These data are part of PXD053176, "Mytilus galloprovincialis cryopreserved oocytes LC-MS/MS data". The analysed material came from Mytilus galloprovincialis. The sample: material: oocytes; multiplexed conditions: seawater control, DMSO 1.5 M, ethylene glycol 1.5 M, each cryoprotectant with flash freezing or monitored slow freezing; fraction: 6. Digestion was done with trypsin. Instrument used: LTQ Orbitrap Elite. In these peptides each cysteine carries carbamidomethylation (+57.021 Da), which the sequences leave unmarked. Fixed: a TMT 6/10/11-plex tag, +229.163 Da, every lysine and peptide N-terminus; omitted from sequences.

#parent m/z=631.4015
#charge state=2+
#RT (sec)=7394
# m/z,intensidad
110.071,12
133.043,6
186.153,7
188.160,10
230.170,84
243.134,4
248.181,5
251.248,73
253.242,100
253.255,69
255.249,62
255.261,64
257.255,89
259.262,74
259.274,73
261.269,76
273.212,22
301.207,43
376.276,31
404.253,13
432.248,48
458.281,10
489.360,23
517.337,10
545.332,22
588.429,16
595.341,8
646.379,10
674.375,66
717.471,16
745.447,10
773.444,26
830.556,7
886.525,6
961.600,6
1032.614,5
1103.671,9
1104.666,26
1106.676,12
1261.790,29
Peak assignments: 230.170 (tag ion); 273.212 (a1+); 301.207 (b1+); 376.276 (y1+); 404.253 (a2+); 432.248 (b2+); 489.360 (y2+); 517.337 (a3+); 545.332 (b3+); 588.429 (y3+); 646.379 (a4+); 674.375 (b4+); 717.471 (y4+); 745.447 (a5+); 773.444 (b5+); 830.556 (y5+); 886.525 (b6+); 961.600 (y6+); 1261.790 (prec+)
Ranked matches:
* AMIEVLK: 99%
Formula: C52[13C]8H106N10[15N]2O14S; Precursor error: +0.3 ppm; Backbone bonds with an ion: 6 of 6; Order taken from the database: none